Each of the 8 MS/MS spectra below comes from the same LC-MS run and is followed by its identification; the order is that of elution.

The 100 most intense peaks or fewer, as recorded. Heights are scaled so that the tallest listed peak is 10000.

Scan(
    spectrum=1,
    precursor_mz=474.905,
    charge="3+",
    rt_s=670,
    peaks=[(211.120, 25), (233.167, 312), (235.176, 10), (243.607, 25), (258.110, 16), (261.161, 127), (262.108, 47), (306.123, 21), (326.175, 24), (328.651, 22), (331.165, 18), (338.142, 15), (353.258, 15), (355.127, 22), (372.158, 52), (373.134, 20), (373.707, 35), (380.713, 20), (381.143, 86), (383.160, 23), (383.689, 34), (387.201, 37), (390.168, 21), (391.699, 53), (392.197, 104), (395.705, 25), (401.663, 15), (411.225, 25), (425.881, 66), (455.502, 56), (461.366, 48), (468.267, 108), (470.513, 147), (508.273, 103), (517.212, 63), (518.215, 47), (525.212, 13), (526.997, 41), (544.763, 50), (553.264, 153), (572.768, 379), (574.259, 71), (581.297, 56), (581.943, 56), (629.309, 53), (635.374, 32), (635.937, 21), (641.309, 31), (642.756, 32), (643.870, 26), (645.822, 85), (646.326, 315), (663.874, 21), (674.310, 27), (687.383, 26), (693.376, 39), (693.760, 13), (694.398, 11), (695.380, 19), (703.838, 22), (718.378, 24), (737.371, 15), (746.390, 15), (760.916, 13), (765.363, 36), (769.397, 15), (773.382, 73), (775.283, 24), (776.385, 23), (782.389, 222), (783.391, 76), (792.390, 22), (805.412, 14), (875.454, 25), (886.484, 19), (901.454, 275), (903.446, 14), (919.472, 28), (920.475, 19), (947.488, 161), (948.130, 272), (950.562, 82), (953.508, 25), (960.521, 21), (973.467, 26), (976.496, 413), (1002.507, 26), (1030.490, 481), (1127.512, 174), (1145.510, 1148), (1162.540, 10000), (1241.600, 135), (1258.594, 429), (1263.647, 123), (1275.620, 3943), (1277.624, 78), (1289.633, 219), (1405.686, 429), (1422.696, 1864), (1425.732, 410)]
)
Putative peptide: FLGEGHHRVQEN (very likely, 90%)
Matched peaks:
mz,ion
233.17,a2
258.11,int QE
261.16,b2
262.11,y2
372.16,y3-H2O
373.13,y3-NH3
390.17,y3
391.70,y6++
425.88,y11+++
508.27,b9-H2O++
553.26,y9++
581.30,b10++
629.31,y11-H2O++
641.31,b6
645.82,b11++
765.36,y6-NH3
782.39,y6
783.39,y6 13C
901.45,y7-H2O
1145.51,y10-NH3
1162.54,y10
1258.59,y11-NH3
1275.62,y11
1422.70,parent

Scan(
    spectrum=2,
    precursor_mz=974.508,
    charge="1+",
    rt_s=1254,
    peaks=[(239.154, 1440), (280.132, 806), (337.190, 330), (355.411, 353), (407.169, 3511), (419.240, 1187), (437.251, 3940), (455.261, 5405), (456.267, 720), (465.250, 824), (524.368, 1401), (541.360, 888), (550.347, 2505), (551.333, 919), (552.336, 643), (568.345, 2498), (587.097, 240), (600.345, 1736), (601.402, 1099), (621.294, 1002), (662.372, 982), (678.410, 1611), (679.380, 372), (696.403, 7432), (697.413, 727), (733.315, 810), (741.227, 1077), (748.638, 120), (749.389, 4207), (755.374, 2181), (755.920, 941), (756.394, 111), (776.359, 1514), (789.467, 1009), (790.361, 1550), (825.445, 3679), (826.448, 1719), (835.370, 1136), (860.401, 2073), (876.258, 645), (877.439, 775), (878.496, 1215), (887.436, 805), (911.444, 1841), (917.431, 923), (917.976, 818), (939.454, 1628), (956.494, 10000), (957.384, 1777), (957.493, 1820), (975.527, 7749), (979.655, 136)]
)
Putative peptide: PQKTIQEM (near certain, 99%)
Matched peaks:
mz,ion
437.25,b4-H2O
455.26,b4
456.27,b4 13C
568.35,b5
621.29,y5
679.38,b6-NH3
696.40,b6
697.41,b6 13C
749.39,y6
825.45,b7
826.45,b7 13C
877.44,y7
956.49,parent-H2O
957.49,parent-H2O 13C

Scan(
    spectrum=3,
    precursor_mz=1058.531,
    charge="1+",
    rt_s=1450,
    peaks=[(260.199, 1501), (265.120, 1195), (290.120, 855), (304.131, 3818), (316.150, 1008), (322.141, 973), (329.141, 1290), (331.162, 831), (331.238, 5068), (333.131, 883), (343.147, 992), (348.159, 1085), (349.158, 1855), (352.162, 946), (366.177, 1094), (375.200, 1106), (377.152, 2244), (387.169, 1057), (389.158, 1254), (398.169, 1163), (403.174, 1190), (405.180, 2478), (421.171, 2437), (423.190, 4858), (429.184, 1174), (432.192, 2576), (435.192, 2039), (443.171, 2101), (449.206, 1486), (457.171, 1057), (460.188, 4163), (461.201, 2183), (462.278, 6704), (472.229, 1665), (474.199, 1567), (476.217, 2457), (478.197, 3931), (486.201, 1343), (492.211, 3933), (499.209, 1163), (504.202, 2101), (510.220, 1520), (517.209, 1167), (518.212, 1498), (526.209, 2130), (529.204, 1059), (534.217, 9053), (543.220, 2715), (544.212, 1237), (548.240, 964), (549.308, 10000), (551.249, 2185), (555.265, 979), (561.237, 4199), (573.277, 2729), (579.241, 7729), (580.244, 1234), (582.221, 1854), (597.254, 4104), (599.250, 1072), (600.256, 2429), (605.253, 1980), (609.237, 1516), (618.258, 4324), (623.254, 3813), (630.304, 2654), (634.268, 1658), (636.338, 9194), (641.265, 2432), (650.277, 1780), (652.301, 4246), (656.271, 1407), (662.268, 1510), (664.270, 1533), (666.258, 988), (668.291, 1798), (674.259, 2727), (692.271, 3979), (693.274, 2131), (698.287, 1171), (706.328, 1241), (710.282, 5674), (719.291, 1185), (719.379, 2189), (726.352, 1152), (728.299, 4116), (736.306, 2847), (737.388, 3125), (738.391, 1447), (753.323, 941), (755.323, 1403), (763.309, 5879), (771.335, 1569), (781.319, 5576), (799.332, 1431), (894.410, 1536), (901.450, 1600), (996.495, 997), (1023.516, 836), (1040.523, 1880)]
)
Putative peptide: GTYTSSMALK (near certain, 99%)
Matched peaks:
mz,ion
260.20,y2
290.12,int SMA
322.14,b3
331.24,y3
377.15,int SSMA
423.19,b4
462.28,y4
492.21,b5-H2O
510.22,b5
549.31,y5
579.24,b6-H2O
580.24,b6-H2O 13C
597.25,b6
636.34,y6
710.28,b7-H2O
719.38,y7-H2O
728.30,b7
737.39,y7
738.39,y7 13C
771.34,a8
781.32,b8-H2O
799.33,b8
894.41,b9-H2O
1040.52,parent-H2O

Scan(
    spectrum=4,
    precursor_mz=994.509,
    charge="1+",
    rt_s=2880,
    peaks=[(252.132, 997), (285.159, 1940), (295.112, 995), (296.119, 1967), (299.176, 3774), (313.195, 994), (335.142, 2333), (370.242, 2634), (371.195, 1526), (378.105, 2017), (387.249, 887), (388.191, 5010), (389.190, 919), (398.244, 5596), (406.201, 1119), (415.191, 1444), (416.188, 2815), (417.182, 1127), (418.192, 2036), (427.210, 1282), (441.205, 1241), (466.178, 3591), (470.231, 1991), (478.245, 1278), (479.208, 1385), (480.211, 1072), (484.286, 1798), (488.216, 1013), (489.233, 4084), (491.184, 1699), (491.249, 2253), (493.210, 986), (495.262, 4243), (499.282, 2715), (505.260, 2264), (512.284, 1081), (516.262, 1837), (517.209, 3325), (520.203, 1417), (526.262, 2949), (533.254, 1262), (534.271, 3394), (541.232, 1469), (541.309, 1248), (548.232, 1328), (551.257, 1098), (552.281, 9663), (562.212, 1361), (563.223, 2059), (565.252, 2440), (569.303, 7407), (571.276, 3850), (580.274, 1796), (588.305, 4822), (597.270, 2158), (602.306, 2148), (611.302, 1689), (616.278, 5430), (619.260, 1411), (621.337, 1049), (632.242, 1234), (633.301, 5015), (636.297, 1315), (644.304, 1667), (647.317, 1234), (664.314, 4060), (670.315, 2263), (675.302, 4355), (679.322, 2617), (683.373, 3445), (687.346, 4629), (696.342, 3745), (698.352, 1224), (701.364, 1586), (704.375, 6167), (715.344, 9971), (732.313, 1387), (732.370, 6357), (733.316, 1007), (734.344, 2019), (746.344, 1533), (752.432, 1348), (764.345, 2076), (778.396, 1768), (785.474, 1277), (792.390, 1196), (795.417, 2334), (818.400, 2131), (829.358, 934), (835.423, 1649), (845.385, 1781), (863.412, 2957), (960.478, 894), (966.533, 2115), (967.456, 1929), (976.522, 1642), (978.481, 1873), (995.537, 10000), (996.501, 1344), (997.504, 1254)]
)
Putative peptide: AQVVNGYMI (near certain, 99%)
Matched peaks:
mz,ion
299.18,b3
335.14,int NGY
370.24,a4
398.24,b4
466.18,int NGYM
484.29,a5
495.26,b5-NH3
512.28,b5
541.31,a6
552.28,b6-NH3
569.30,b6
597.27,y5
679.32,y6-NH3
696.34,y6
704.38,a7
715.34,b7-NH3
732.37,b7
778.40,y7-NH3
795.42,y7
835.42,a8
845.39,b8-H2O
863.41,b8
976.52,parent-H2O

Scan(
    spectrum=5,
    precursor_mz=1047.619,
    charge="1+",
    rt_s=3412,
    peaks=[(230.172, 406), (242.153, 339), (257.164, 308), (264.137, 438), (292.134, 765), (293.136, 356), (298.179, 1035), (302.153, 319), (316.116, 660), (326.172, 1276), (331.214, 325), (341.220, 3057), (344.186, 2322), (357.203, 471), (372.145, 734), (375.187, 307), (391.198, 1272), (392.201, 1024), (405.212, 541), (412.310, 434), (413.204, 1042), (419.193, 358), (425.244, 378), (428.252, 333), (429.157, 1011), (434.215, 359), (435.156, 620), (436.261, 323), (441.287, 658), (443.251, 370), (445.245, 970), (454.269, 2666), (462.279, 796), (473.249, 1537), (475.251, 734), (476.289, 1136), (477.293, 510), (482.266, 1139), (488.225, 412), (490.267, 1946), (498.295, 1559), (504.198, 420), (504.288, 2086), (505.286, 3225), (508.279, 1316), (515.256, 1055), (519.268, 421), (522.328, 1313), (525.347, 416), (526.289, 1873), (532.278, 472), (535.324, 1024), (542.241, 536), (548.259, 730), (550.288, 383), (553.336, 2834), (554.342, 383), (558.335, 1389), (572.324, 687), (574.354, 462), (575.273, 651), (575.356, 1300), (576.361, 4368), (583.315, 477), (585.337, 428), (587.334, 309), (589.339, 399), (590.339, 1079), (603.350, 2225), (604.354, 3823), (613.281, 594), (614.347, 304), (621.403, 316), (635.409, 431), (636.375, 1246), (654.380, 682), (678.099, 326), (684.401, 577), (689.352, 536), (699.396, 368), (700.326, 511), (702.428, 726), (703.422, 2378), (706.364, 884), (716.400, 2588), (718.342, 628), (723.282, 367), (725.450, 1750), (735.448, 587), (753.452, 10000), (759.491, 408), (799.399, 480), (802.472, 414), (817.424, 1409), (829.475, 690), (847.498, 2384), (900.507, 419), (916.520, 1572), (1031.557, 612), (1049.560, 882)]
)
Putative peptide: SLPDIKVYL (near certain, 99%)
Matched peaks:
mz,ion
298.18,b3
326.17,int LPD
413.20,b4
454.27,int PDIK
498.30,a5
508.28,b5-H2O
522.33,y4
526.29,b5
553.34,int PDIKV
554.34,int PDIKV 13C
635.41,y5
636.38,b6-H2O
654.38,b6
716.40,int PDIKVY
725.45,a7
735.45,b7-H2O
753.45,b7
829.48,y7-H2O
847.50,y7
916.52,b8

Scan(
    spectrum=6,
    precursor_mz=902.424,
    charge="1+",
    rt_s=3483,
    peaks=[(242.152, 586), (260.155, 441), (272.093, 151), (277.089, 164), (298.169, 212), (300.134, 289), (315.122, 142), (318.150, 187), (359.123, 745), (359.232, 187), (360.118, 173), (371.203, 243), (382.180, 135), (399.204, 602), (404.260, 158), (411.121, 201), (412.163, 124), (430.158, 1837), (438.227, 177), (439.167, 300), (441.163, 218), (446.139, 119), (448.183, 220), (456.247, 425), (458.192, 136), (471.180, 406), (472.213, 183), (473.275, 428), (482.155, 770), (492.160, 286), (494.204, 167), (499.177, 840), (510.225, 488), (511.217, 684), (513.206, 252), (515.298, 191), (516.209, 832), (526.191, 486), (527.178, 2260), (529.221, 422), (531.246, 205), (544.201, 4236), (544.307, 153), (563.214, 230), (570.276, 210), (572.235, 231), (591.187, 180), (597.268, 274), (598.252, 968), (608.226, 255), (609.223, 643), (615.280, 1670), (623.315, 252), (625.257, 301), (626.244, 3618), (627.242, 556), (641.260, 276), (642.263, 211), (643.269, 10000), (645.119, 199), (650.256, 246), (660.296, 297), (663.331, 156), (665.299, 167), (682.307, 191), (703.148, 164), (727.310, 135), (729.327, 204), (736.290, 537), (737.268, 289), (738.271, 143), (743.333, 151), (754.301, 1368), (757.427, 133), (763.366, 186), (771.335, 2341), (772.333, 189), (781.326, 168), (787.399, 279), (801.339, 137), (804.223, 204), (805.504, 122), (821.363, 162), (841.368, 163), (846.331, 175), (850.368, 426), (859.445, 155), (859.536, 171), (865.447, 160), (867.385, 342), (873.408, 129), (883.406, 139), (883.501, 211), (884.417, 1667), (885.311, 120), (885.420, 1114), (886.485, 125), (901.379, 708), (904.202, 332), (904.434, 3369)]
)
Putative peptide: DENANVQL (near certain, 99%)
Matched peaks:
mz,ion
242.15,y2-H2O
260.16,y2
300.13,int NAN
359.12,b3
359.23,y3
399.20,int NANV
430.16,b4
456.25,y4-NH3
473.28,y4
516.21,a5
526.19,b5-H2O
527.18,b5-NH3
544.20,b5
544.31,y5
615.28,a6
625.26,b6-H2O
626.24,b6-NH3
627.24,b6-NH3 13C
643.27,b6
743.33,a7
754.30,b7-NH3
771.34,b7
772.33,b7 13C
787.40,y7
884.42,parent-H2O
885.42,parent-H2O 13C

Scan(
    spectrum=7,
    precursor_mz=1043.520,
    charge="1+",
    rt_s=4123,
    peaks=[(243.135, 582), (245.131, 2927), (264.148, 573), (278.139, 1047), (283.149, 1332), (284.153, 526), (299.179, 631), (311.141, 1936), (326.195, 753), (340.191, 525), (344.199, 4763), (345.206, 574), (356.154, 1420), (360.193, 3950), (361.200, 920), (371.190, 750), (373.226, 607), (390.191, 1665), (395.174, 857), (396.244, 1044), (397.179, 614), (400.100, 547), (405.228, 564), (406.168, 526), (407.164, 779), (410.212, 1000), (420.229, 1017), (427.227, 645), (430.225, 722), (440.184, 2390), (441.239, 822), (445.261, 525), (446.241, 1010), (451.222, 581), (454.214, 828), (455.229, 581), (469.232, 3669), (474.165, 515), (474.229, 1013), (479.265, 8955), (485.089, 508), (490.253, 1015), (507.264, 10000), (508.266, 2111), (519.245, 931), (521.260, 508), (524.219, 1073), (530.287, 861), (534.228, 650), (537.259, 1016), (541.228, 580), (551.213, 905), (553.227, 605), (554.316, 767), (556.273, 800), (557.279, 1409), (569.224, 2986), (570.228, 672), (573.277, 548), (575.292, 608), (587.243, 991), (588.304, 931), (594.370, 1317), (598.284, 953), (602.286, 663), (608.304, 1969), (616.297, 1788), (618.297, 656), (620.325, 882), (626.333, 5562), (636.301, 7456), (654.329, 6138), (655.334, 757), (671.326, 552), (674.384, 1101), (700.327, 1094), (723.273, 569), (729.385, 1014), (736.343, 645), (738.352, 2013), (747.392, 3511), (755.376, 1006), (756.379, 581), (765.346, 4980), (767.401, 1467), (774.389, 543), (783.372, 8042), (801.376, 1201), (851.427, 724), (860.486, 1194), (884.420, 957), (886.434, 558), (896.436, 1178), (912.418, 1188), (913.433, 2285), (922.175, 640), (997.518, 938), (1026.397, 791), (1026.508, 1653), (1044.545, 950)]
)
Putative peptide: FPVYFEEL (near certain, 99%)
Matched peaks:
mz,ion
243.14,y2-H2O
245.13,b2
344.20,b3
345.21,b3 13C
360.19,int PVY
361.20,int PVY 13C
390.19,y3
406.17,int FEE
410.21,int VYF
440.18,int YFE
479.27,a4
507.26,b4
508.27,b4 13C
519.25,y4-H2O
537.26,y4
569.22,int YFEE
570.23,int YFEE 13C
626.33,a5
636.30,int PVYFE
654.33,b5
655.33,b5 13C
700.33,y5
755.38,a6
756.38,a6 13C
765.35,int PVYFEE
783.37,b6
884.42,a7
896.44,y7
912.42,b7
1026.51,parent-NH3

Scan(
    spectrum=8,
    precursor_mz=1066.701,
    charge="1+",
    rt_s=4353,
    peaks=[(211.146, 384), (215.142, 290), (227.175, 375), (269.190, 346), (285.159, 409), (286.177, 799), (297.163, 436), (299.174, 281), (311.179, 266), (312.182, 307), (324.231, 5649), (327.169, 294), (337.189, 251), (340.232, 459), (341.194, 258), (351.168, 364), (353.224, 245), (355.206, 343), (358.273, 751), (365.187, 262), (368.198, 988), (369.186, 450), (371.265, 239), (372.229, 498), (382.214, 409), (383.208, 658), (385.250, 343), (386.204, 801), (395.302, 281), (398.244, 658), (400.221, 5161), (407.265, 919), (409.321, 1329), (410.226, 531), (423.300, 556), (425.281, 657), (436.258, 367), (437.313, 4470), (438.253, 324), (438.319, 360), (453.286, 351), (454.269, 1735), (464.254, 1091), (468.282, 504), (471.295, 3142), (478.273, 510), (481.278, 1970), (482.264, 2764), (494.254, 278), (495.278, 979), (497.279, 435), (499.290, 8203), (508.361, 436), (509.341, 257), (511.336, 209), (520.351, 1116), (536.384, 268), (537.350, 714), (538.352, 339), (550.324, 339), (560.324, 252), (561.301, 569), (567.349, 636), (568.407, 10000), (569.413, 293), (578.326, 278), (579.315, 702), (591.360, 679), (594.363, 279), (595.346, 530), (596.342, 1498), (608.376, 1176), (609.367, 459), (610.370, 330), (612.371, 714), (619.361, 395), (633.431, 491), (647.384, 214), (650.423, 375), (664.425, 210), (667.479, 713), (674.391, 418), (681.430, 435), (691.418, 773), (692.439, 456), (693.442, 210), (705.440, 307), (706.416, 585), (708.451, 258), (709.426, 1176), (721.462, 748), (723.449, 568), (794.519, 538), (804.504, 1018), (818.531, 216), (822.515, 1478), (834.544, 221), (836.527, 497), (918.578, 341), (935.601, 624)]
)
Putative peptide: TIANVPILIL (near certain, 99%)
Matched peaks:
mz,ion
211.15,int PI
215.14,b2
227.18,y2-H2O
285.16,int ANV
286.18,b3
299.17,int IAN
324.23,int PIL
358.27,y3
372.23,a4
382.21,int ANVP
398.24,int IANV
400.22,b4
423.30,int VPIL
437.31,int PILI
438.32,int PILI 13C
471.30,a5
481.28,b5-H2O
482.26,b5-NH3
499.29,b5
568.41,y5
569.41,y5 13C
578.33,b6-H2O
579.32,b6-NH3
596.34,b6
667.48,y6
681.43,a7
691.42,b7-H2O
709.43,b7
794.52,a8
804.50,b8-H2O
822.52,b8
918.58,b9-NH3
935.60,b9

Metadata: Sample organism: Homo sapiens. Recorded for this sample: material: pancreatic islets; clinical group: non-diabetic donor; treatment: none (untreated); extract: HLA class I-bound peptides (W6/32 immunoprecipitation). These are peptides measured without any protease digest. Recorded on timsTOF SCP.